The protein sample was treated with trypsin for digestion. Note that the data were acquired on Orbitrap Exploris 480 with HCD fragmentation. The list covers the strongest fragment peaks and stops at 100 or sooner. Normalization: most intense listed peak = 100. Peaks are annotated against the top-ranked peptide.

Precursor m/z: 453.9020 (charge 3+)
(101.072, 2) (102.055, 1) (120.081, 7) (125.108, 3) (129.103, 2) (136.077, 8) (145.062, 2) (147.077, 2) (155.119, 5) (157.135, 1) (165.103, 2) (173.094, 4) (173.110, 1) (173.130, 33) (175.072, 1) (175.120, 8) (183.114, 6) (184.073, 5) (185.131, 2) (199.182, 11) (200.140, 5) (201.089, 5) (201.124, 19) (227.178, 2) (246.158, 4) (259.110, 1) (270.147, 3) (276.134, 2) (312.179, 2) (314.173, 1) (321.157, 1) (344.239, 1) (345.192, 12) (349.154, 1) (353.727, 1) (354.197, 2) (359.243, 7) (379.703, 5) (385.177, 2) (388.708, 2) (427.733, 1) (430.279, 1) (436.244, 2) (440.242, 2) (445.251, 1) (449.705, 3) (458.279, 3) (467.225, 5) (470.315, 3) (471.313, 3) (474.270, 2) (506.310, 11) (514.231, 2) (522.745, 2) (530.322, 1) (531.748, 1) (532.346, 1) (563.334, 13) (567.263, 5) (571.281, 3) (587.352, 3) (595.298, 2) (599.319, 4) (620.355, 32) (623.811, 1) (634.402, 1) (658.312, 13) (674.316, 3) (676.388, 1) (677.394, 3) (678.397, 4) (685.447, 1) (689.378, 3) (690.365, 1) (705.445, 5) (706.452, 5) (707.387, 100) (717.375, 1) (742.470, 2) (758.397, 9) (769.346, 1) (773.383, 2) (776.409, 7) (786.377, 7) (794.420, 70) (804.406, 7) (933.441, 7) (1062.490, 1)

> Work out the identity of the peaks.
y1 +R 175.120, y2 +H 312.179, y3 +Q 440.242, y4 +M 571.281, y5 +S 658.312, y6 +Q 786.377, y7 +F 933.441, y7^2+ 467.225, y8 +E 1062.490, y8^2+ 531.748, y9^2+ +A 567.263, y10^2+ +I 623.811, b2 +II 227.178, y6-NH3 769.346, y6-NH3^2+ 385.177, y8-H2O^2+ 522.745, a2 199.182, imm(Q) 101.072, imm(E) 102.055, imm(F) 120.081

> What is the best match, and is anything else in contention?
1. IIAEFQSMQHR: 0.99
Apparently also in the isolation window: LSSGGFLAR/2 at m/z 454.26, with b2 201.124, y2 246.158, y3 359.243, y4 506.310, y5 563.334, y6 620.355, y7 707.387, y8 794.420